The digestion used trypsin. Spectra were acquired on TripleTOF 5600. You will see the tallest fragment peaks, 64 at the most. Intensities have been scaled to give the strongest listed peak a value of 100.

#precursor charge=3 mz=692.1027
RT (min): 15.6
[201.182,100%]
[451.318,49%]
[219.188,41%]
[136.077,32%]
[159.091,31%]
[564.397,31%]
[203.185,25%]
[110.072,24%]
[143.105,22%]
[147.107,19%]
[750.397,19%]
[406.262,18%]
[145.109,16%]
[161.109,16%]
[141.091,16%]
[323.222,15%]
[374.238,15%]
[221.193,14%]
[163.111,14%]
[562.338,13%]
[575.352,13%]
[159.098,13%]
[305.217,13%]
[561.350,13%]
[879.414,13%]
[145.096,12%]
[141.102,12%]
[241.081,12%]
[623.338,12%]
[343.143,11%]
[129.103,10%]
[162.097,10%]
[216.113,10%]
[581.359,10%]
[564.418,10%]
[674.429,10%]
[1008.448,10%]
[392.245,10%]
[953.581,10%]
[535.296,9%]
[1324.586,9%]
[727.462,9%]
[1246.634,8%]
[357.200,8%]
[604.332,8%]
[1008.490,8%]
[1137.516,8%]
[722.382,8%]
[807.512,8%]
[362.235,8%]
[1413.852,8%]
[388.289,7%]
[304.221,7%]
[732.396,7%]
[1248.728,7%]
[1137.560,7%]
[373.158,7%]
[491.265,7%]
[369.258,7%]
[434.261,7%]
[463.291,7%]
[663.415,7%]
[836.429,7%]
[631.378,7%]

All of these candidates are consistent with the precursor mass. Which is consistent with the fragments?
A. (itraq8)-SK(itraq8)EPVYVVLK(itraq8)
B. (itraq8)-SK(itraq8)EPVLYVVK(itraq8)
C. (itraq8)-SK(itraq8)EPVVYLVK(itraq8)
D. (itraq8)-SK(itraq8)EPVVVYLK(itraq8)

D. The b and y ion matches total 5 for A, 4 for B, 4 for C and 7 for D.

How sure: confident, 99%
Assignments: 451.318 (y1), 136.077 (Imm-Y), 564.397 (y2), 575.352 (b5++), 674.429 (b7++), 392.245 (b1), 953.581 (b3), 727.462 (y3), 807.512 (b2-NH3)